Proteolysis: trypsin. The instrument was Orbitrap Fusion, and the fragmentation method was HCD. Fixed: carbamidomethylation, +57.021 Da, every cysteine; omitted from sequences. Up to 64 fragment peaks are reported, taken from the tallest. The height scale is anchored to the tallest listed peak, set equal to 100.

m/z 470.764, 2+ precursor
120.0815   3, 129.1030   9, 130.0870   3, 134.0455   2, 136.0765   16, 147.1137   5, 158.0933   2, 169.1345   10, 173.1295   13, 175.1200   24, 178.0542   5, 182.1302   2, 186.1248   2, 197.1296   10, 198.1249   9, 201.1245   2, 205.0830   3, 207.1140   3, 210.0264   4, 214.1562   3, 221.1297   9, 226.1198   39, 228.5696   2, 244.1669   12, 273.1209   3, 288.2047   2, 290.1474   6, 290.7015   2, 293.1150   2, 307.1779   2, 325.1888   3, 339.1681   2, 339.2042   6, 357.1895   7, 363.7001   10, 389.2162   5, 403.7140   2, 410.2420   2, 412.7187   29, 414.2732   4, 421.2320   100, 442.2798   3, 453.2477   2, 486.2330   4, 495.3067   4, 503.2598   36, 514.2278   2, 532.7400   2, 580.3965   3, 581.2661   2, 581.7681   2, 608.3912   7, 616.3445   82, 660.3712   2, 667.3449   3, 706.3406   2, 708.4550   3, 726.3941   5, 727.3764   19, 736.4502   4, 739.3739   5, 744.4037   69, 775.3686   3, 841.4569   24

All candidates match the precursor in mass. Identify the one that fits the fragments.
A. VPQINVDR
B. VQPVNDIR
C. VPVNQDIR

VPQINVDR (A). How many b and y ions match? 10 for A, 6 for B and 7 for C.

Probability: 99%
Peak labels:
158.09 y(1)-NH3
169.13 a(2)
175.12 y(1)
197.13 b(2)
198.12 internal PQ-CO
226.12 internal PQ
273.12 y(2)-NH3
290.15 y(2)
307.18 b(3)-H2O
325.19 b(3)
339.20 internal PQI
363.70 y(6)-H2O++
389.22 y(3)
412.72 y(7)-NH3++
421.23 y(7)++
453.25 internal PQIN
486.23 y(4)-NH3
503.26 y(4)
616.34 y(5)
667.34 internal PQINVD
726.39 y(6)-H2O
727.38 y(6)-NH3
744.40 y(6)
841.46 y(7)